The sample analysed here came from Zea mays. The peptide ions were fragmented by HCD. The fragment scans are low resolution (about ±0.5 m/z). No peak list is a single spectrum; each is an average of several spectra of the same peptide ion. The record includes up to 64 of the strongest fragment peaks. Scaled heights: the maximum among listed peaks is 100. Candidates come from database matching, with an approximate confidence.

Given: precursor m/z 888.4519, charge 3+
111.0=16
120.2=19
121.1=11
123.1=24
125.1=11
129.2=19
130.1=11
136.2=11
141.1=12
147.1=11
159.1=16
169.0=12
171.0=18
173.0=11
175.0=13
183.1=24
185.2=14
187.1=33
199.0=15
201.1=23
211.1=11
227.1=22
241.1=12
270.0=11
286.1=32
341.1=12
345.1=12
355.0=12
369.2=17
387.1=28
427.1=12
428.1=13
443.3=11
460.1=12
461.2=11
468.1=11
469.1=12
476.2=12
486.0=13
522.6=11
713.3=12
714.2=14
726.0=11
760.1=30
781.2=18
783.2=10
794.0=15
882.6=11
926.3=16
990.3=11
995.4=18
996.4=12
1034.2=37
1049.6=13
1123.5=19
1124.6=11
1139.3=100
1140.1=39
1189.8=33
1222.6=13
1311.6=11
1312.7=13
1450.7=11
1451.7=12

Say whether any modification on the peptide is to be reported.
No, none.

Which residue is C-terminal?
Arginine, R.

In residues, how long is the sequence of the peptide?
Its length is 25 residues.

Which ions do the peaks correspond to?
y1 +R (175.0), y4 +ATE (476.2), y9 (995.4), y10 +K (1123.5), y11 +V (1222.6), y13 +DL (1450.7), y13^2+ (726.0), y17^2+ (926.3), y18^2+ +E (990.3), y19^2+ +S (1034.2), y21^2+ +PL (1139.3), y22^2+ +T (1189.8), b2 +DA (187.1), b3 +V (286.1), b4 +T (387.1), b2-H2O (169.0), b4-H2O (369.2), a2 (159.1), imm(F) (120.2), y9 isotope (996.4), y10 isotope (1124.6), y13 isotope (1451.7)

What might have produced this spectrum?
1) DAVTPLSESEAIDLVKDVFASATER (0.99)

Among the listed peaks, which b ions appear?
b2, b3 and b4.

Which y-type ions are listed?
y1, y4, y9, y10, y11, y13, y17, y18, y19, y21 and y22.